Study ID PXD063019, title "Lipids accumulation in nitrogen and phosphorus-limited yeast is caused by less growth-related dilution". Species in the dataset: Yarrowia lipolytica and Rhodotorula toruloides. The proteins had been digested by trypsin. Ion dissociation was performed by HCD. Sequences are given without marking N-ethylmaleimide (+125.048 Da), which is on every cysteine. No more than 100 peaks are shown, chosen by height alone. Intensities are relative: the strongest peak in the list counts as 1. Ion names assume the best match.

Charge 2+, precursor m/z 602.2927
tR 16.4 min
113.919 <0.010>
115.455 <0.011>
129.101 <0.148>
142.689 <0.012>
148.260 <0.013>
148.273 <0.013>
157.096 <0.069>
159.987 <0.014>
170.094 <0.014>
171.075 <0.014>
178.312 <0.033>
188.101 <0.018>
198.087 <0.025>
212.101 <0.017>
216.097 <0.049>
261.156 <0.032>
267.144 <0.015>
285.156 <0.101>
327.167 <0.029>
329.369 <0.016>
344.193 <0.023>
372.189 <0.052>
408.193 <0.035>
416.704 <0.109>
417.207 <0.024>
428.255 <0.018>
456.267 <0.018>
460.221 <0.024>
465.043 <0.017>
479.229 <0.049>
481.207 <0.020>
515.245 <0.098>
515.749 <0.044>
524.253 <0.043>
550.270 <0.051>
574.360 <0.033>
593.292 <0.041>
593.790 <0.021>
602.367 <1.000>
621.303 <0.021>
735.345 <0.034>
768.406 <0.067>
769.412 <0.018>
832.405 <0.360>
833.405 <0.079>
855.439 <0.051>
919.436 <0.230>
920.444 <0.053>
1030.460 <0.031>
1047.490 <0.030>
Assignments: y3 261.156 | y4 408.193 | y5 479.229 | y6 550.270 | y7 621.303 | y8 735.345 | y9 832.405 | y9^2+ 416.704 | y10 919.436 | y10^2+ 460.221 | y11 1047.490 | y11^2+ 524.253 | b2 157.096 | b3 285.156 | b4 372.189 | y9-CH4SO 768.406 | y10-CH4SO 855.439 | y11-NH3 1030.460 | y11-H2O^2+ 515.245 | b3-H2O 267.144 | a2 129.101 | a4 344.193 | parent-H2O^2+ 593.292 | internal QS-H2O 198.087 | internal PN 212.101 | internal QS 216.097 | y9^2+ 13C 417.207 | y11-H2O^2+ 13C 515.749 | parent-H2O^2+ 13C 593.790 | y9-CH4SO 13C 769.412 | y9 13C 833.405 | y10 13C 920.444
Matches: {"GVQSPNAAAM[Oxidation]GGK": "almost certain"}
Modifications: oxidation on M10; Calculated monoisotopic mass: 1202.5714 Da; Error: -0.4 ppm; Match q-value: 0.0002; Taxon: Rhodotorula toruloides